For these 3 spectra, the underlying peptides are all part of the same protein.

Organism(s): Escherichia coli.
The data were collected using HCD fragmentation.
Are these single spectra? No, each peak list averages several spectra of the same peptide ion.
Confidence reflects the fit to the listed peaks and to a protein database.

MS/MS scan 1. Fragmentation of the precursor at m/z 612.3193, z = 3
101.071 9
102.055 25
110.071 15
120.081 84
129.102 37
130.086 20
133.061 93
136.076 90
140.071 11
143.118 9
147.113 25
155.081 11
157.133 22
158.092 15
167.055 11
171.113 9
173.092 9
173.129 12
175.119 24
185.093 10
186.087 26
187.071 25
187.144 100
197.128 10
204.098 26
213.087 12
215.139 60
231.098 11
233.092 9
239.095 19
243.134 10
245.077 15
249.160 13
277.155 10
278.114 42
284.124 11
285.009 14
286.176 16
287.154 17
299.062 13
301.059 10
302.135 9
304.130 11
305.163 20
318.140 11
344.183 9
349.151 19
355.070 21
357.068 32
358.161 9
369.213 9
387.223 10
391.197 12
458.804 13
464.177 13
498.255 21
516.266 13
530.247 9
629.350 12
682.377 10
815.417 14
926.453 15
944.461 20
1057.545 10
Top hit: TLATELADELLAIYNAN
Reliability: firm
Fragment ions:
| m/z | ion |
|---|---|
| 102.055 | imm. E |
| 133.061 | y1 |
| 136.076 | imm. Y |
| 155.081 | internal-AT-H2O |
| 173.092 | internal-AT |
| 186.087 | y2-H2O |
| 187.071 | y2-NH3 |
| 187.144 | a2 |
| 197.128 | b2-H2O |
| 204.098 | y2 |
| 213.087 | internal-TE-H2O |
| 215.139 | b2 |
| 231.098 | internal-TE |
| 243.134 | internal-EL |
| 245.077 | internal-DE |
| 249.160 | internal-IY-CO |
| 277.155 | internal-IY |
| 278.114 | internal-YN |
| 284.124 | internal-ATE-H2O |
| 286.176 | b3 |
| 302.135 | internal-ATE |
| 318.140 | y3 |
| 344.183 | internal-TEL |
| 349.151 | internal-YNA |
| 358.161 | internal-DEL |
| 369.213 | b4-H2O |
| 387.223 | b4 |
| 391.197 | internal-IYN |
| 464.177 | y4-NH3 |
| 498.255 | b5-H2O |
| 516.266 | b5 |
| 629.350 | b6 |
| 682.377 | b7-H2O |
| 815.417 | b8 |
| 926.453 | b9-H2O |
| 944.461 | b9 |
| 1057.545 | b10 |

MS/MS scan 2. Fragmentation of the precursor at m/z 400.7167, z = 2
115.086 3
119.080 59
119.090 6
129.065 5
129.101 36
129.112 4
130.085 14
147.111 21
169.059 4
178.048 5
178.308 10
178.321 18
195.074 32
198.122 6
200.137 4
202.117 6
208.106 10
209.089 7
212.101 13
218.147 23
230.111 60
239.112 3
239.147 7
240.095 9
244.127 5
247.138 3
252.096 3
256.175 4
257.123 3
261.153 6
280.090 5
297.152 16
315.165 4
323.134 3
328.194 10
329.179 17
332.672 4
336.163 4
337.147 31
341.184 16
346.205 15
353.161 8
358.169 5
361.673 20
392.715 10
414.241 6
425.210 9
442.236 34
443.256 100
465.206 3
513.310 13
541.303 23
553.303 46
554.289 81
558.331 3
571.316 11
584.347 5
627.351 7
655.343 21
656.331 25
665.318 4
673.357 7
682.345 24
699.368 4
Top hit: TQQPQAK
Reliability: firm
Fragment ions:
| m/z | ion |
|---|---|
| 129.101 | y1-H2O |
| 130.085 | y1-NH3 |
| 147.111 | y1 |
| 200.137 | y2-H2O |
| 202.117 | a2 |
| 212.101 | b2-H2O |
| 218.147 | y2 |
| 230.111 | b2 |
| 257.123 | internal-QQ |
| 297.152 | internal-PQA |
| 328.194 | y3-H2O |
| 329.179 | y3-NH3 |
| 346.205 | y3 |
| 358.169 | b3 |
| 425.210 | internal-QPQA |
| 443.256 | y4 |
| 554.289 | y5-NH3 |
| 571.316 | y5 |
| 682.345 | y6-NH3 |
| 699.368 | y6 |

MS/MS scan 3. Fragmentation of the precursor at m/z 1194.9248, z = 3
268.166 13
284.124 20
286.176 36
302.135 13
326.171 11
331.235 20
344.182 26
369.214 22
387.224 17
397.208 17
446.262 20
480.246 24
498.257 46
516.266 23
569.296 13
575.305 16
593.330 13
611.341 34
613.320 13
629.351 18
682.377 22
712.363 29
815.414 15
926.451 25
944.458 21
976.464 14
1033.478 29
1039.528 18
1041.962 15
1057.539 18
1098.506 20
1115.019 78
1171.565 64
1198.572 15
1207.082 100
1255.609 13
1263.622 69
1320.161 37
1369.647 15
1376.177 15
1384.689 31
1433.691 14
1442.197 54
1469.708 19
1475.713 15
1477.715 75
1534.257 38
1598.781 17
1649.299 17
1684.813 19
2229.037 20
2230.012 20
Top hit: TLATELADELLAIYNANYQSEYRVEHEDIAK
Reliability: firm
Fragment ions:
| m/z | ion |
|---|---|
| 268.166 | b3-H2O |
| 284.124 | internal-ATE-H2O |
| 286.176 | b3 |
| 302.135 | internal-ATE |
| 326.171 | internal-TEL-H2O |
| 331.235 | y3 |
| 344.182 | internal-TEL |
| 369.214 | b4-H2O |
| 387.224 | b4 |
| 446.262 | y4 |
| 498.257 | b5-H2O |
| 516.266 | b5 |
| 575.305 | y5 |
| 611.341 | b6-H2O |
| 629.351 | b6 |
| 682.377 | b7-H2O |
| 712.363 | y6 |
| 815.414 | b8 |
| 926.451 | b9-H2O |
| 944.458 | b9 |
| 976.464 | y16++ |
| 1033.478 | y17++ |
| 1039.528 | b10-H2O |
| 1057.539 | b10 |
| 1115.019 | y18++ |
| 1171.565 | y19++ |
| 1198.572 | y20-NH3++ |
| 1207.082 | y20++ |
| 1263.622 | y21++ |
| 1320.161 | y22++ |
| 1376.177 | y23-NH3++ |
| 1384.689 | y23++ |
| 1433.691 | y24-NH3++ |
| 1442.197 | y24++ |
| 1475.713 | y12 |
| 1477.715 | y25++ |
| 1534.257 | y26++ |
| 1598.781 | y27++ |
| 1649.299 | y28++ |
| 1684.813 | y29++ |
| 2229.037 | y18 |
| 2230.012 | y18 13C |

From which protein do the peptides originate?
Aminopeptidase N (pepN, P04825).

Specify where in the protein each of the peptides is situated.
TQQPQAK (2-8), TLATELADELLAIYNAN (647-663), TLATELADELLAIYNANYQSEYRVEHEDIAK (647-677).

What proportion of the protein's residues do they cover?
38 out of 870 residues (4%).